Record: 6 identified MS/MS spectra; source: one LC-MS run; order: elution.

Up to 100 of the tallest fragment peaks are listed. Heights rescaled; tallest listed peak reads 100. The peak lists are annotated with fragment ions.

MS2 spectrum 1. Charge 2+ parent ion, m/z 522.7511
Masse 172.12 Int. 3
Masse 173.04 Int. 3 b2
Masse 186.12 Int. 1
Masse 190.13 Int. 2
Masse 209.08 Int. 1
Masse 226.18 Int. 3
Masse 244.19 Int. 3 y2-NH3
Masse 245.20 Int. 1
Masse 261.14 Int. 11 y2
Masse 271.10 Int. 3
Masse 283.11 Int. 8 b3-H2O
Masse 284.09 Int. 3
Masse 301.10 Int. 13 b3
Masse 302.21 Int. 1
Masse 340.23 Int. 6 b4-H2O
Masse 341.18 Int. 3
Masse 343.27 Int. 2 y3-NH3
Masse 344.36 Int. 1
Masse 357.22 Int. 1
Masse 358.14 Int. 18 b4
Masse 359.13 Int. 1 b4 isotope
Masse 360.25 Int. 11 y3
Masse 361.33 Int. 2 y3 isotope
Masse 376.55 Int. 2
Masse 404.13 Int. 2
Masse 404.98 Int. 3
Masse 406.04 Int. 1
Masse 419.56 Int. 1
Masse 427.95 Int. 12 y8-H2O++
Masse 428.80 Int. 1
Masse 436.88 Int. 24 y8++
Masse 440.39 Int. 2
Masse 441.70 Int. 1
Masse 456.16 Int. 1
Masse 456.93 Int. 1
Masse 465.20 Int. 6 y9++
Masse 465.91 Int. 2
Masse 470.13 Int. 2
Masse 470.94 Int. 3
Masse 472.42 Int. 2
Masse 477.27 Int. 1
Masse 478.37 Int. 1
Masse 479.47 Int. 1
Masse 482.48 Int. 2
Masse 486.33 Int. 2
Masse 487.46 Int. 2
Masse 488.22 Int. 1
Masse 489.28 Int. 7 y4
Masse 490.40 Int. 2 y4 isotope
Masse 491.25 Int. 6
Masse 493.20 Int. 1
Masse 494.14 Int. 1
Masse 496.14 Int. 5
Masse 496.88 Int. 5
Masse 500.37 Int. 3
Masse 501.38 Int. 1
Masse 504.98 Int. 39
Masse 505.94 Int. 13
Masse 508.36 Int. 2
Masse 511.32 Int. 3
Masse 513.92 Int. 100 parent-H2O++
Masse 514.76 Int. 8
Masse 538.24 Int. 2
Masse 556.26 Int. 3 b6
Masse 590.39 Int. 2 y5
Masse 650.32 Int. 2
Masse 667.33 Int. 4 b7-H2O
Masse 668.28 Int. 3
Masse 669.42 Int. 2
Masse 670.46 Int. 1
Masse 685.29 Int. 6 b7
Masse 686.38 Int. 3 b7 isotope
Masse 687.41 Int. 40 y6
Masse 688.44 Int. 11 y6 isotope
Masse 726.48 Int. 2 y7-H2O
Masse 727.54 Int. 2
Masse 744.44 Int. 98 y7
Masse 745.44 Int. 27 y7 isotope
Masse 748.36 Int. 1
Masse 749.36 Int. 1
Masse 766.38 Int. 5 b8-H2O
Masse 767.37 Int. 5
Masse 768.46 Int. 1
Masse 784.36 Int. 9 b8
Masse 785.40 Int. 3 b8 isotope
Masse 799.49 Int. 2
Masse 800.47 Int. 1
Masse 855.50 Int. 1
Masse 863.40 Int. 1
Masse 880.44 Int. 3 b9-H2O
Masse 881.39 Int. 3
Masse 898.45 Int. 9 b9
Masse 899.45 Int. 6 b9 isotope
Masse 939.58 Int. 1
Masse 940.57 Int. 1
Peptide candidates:
* N(deam)GQGPTEVNK (prob. 0.98)

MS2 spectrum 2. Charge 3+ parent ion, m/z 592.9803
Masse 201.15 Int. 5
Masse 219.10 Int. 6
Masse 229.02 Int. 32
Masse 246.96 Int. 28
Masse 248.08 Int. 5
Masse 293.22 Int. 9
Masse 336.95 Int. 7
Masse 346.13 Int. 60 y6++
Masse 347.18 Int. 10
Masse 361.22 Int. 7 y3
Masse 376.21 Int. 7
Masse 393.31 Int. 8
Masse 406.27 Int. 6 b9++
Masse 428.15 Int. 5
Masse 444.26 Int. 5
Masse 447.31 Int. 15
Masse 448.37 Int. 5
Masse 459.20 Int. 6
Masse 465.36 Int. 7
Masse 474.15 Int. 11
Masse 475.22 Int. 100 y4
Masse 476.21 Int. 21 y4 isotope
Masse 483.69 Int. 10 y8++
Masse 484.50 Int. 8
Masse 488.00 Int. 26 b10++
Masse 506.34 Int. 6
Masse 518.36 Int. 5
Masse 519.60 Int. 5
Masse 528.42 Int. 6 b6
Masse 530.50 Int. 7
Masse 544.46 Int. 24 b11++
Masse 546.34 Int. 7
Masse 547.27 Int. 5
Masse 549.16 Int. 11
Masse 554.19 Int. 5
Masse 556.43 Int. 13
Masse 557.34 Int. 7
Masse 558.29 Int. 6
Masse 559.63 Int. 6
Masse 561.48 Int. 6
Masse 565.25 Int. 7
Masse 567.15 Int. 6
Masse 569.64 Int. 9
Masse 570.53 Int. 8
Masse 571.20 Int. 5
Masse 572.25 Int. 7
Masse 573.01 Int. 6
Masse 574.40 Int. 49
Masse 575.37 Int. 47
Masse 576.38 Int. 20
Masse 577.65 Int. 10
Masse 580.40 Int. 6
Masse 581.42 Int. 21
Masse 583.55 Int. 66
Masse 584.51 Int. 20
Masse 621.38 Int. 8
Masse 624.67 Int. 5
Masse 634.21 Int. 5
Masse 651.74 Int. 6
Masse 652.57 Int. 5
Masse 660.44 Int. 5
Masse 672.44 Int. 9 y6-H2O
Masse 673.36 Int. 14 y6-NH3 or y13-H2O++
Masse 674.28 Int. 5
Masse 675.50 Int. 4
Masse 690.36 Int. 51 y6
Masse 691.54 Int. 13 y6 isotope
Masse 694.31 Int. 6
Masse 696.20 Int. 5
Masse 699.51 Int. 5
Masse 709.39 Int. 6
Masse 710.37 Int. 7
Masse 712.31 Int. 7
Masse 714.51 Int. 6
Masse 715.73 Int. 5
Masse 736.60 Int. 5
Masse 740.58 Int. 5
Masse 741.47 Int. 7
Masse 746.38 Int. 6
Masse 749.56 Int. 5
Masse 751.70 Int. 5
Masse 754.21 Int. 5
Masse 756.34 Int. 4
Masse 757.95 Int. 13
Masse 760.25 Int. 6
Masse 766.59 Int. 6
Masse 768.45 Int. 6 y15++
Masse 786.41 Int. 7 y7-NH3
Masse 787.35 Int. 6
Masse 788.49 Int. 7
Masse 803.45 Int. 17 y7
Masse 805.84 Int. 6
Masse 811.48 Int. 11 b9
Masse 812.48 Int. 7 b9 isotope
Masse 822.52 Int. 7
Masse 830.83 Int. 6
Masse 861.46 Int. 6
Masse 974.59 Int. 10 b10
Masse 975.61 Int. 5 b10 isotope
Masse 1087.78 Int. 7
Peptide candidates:
* IKGN(deam)GGLVAYLNTNDAR (prob. 0.90)

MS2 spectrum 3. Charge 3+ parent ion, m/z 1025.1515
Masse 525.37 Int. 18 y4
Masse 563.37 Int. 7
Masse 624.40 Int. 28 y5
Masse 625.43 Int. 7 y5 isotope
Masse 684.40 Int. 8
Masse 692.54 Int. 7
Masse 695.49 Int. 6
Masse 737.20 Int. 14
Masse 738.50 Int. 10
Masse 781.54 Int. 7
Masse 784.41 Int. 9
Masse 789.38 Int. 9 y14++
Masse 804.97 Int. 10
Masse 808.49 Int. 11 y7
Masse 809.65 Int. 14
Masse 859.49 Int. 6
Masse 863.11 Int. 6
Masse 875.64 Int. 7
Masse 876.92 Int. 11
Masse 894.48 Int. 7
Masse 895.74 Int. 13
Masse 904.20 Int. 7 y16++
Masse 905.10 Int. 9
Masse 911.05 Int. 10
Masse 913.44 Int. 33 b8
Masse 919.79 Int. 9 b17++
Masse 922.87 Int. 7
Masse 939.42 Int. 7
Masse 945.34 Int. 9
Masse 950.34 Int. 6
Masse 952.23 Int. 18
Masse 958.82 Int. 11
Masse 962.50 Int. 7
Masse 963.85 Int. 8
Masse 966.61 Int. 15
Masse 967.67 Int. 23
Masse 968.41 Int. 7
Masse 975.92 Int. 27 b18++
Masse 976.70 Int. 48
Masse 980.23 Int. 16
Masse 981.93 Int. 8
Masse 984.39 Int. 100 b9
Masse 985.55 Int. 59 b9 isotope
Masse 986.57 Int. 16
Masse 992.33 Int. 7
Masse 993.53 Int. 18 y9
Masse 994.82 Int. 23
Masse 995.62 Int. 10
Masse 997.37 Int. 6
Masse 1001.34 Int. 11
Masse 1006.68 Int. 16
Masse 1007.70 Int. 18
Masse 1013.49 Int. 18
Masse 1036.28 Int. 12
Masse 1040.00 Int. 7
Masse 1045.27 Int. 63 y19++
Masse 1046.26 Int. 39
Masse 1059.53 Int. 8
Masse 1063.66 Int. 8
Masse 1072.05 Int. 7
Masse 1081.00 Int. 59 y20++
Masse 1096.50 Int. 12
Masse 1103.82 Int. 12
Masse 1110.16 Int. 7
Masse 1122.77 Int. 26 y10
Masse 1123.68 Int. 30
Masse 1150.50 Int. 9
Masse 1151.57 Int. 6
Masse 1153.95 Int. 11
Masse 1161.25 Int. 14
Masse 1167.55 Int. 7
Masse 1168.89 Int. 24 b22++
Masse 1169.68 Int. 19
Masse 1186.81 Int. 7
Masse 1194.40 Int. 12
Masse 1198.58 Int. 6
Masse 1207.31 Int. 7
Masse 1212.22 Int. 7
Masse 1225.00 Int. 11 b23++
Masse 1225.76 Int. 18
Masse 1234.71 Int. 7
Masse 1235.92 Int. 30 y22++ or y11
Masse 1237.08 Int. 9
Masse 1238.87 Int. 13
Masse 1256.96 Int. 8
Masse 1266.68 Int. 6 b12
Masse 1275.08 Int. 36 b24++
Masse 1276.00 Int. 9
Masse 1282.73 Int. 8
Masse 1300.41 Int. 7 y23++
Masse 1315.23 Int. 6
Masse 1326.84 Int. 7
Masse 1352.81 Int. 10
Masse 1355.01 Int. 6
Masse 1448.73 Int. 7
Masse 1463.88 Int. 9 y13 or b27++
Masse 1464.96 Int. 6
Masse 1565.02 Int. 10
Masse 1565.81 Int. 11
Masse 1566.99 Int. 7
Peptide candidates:
* GPDGFEYFAPANTQNNNIEGQAIVYQSK with an M+1 precursor (prob. 0.95)

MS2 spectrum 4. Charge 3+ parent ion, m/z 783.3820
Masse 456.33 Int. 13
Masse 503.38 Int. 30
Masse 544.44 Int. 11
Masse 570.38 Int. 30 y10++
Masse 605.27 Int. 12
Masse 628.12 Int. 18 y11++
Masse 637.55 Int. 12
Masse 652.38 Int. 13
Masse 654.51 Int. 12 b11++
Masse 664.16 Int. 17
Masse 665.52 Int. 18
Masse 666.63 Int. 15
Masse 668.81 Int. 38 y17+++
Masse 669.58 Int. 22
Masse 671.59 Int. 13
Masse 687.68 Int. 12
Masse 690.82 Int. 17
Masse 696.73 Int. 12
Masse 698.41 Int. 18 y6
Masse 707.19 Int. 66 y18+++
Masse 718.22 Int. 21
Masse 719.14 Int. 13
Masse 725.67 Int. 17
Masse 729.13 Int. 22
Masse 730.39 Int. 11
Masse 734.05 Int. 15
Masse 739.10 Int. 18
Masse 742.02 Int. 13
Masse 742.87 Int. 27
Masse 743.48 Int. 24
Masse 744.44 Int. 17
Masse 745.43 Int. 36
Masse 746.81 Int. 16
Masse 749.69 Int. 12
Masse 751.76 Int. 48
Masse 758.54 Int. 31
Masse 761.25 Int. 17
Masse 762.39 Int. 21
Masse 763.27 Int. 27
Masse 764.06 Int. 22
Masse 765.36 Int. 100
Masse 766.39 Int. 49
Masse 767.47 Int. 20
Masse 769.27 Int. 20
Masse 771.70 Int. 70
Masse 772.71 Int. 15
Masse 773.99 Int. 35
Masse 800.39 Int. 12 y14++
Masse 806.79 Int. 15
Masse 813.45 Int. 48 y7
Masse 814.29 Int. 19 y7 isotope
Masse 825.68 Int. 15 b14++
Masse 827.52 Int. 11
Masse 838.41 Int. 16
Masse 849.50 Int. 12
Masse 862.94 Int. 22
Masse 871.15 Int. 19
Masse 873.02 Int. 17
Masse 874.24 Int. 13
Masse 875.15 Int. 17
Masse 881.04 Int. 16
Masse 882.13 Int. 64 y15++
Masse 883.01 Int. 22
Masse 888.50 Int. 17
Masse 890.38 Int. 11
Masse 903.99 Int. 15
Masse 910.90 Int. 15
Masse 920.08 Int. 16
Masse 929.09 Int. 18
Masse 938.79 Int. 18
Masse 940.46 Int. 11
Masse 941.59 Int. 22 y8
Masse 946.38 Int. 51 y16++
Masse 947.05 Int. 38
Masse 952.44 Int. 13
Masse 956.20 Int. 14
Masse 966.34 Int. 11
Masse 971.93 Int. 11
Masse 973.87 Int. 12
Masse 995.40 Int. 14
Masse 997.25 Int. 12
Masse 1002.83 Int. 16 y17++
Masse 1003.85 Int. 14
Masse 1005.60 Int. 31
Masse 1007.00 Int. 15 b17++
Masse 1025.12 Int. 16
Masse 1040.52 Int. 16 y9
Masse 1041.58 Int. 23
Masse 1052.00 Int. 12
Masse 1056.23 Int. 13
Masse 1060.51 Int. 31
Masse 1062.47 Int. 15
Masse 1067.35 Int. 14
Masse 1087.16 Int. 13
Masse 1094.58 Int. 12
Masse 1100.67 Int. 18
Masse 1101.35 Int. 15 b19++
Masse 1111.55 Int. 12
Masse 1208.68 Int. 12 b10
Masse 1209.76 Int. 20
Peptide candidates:
* DIDLKYDTEDVVKDAYESTK with an M+1 precursor (prob. 0.99)

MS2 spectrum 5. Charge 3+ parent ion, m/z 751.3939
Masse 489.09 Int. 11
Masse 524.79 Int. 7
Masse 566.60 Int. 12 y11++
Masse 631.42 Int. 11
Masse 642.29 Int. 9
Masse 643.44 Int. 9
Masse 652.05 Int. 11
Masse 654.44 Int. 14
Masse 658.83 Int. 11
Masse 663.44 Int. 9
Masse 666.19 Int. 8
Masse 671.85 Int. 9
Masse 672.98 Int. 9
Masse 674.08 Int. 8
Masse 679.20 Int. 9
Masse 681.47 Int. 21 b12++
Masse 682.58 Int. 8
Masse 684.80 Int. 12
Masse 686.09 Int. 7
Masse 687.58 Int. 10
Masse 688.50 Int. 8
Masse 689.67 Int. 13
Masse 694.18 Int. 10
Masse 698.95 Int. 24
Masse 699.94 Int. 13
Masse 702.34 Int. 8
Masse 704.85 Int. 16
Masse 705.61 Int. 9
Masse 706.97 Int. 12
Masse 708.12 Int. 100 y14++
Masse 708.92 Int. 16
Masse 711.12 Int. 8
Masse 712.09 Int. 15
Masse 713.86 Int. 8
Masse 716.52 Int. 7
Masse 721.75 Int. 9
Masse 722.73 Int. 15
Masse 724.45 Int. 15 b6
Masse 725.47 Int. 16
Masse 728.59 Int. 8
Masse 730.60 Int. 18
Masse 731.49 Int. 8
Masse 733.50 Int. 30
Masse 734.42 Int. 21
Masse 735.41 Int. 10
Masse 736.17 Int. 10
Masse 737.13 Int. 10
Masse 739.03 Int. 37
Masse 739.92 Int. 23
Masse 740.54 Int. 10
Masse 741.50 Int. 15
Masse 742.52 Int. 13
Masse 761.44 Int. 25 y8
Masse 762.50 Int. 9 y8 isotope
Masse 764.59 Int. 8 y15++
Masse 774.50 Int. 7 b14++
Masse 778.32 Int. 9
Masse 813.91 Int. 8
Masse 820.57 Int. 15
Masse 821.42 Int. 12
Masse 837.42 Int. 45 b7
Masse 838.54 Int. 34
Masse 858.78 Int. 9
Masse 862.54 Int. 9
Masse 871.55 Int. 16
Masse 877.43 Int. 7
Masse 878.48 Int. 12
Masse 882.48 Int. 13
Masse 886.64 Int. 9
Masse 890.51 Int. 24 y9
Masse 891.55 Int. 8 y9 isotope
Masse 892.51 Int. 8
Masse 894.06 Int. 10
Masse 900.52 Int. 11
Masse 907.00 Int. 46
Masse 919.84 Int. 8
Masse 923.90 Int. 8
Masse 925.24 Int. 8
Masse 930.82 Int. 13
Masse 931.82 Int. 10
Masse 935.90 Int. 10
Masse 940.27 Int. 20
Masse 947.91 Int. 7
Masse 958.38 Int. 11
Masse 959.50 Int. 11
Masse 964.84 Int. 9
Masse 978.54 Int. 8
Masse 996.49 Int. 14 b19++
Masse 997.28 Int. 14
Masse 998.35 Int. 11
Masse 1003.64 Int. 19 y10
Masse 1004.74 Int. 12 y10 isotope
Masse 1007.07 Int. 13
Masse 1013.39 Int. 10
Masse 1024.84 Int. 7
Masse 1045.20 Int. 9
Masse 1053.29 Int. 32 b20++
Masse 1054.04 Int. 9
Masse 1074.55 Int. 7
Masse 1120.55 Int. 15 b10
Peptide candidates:
* IYGFENIPSVQLEGNTTAGIK with an M+1 precursor (prob. 0.99)

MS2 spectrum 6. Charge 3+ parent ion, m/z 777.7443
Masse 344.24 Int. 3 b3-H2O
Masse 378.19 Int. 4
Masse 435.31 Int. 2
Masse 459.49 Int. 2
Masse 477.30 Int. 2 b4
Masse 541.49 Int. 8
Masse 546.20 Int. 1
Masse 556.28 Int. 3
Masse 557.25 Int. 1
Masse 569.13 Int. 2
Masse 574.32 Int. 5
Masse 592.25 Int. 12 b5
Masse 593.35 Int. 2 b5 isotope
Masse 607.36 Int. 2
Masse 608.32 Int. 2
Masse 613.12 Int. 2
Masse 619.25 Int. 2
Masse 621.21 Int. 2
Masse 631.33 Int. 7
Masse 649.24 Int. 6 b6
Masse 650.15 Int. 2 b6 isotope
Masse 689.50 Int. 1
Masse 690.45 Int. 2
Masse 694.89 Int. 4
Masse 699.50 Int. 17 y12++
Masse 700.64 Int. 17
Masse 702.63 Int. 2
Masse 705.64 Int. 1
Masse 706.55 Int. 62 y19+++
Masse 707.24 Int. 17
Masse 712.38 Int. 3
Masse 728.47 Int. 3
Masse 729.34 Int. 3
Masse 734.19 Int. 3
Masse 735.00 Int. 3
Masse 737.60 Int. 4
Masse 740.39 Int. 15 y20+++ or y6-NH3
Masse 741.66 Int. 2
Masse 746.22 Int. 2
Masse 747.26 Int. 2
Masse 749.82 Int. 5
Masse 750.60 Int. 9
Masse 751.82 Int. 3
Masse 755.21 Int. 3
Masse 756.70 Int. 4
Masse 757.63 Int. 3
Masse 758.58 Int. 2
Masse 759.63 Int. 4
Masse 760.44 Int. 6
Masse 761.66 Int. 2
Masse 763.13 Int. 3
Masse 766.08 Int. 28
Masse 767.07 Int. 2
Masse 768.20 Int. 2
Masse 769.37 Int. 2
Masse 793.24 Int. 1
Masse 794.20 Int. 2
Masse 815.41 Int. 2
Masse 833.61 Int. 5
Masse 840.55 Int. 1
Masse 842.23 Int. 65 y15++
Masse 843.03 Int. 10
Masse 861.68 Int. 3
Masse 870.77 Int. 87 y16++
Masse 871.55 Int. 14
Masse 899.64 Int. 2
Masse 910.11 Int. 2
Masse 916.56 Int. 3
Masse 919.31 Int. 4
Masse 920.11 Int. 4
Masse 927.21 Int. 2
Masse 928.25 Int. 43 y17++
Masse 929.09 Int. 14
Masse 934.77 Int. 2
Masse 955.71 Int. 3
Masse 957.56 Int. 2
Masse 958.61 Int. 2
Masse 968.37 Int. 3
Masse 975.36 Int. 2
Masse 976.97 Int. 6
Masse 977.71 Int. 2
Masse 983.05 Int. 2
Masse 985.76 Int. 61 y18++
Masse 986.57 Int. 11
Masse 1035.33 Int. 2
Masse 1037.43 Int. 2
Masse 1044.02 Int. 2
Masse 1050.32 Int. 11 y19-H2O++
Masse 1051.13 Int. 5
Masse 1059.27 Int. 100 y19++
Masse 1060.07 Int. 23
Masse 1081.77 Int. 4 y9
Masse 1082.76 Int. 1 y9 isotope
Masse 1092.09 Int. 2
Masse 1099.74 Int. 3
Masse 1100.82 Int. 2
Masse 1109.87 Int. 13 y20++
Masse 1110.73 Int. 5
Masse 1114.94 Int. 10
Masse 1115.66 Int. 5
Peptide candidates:
* LTFDDGPSTTNTPQVLDILKR (prob. 0.99)

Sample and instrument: Species: Clostridioides difficile 050-P50-2011. Cells lysed by sonication in urea/thiourea/CHAPS buffer, acetone precipitation, SDS-PAGE with lanes cut into 10 slices, in-gel trypsin digestion; nanoLC (self-packed C18, 80 min acetic acid/acetonitrile gradient) on an Orbitrap Elite. Experimental condition: material: cells (cytoplasmic proteome); genotype: wild type; treatment: low iron; dose: 0.2 µM iron; time: exponential growth phase; medium: Clostridium difficile minimal medium (CDMM). Digestion of the proteins employed trypsin. Instrument and fragmentation method: LTQ Orbitrap Elite, CID. MS2 resolution: low (0.5 m/z tolerance).